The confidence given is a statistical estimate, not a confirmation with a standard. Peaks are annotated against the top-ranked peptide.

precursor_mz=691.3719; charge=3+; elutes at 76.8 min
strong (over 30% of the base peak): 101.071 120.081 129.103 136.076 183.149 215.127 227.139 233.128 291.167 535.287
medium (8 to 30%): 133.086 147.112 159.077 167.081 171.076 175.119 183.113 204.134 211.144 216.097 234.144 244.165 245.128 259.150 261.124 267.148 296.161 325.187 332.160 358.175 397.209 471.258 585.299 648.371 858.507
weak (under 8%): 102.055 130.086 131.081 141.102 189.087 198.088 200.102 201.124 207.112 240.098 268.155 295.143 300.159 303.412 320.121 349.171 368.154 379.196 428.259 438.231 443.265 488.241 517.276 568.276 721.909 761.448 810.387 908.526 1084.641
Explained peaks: 147.112 = y1; 204.134 = y2; 291.167 = y3; 438.231 = y4; 535.287 = y5; 648.371 = y6; 761.448 = y7; 858.507 = y8; 721.909 = y13^2; 227.139 = b2; 129.103 = y1-H2O; 130.086 = y1-NH3; 517.276 = y5-H2O; 296.161 = b3-H2O; 397.209 = b4-H2O; 171.076 = internal ST-H2O; 183.113 = internal LS-H2O; 183.149 = internal PI-CO; 189.087 = internal ST; 198.088 = internal SQ-H2O; 201.124 = internal LS; 211.144 = internal PI; 216.097 = internal SQ; 233.128 = internal PY-CO; 245.128 = internal PF; 261.124 = internal PY; 325.187 = internal LNP; 332.160 = internal PFS; 358.175 = internal PPY; 471.258 = internal PPYL; 585.299 = internal PPYLN; 101.071 = immonium Q; 120.081 = immonium F; 136.076 = immonium Y
Putative peptide: (+42.01)-ALSTSQPPYLNPIIPFSGK (almost certain, 99%)
Modifications: acetylation on the N-terminus; Explained intensity: 74%; Bonds covered: 10 of 18; Order taken from the database: A1-L2, S3-Q6, P7-N11

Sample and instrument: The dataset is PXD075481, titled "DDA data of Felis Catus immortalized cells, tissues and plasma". Derived from Felis catus. The sample was digested using trypsin. Spectra were recorded on Q Exactive HF using HCD fragmentation.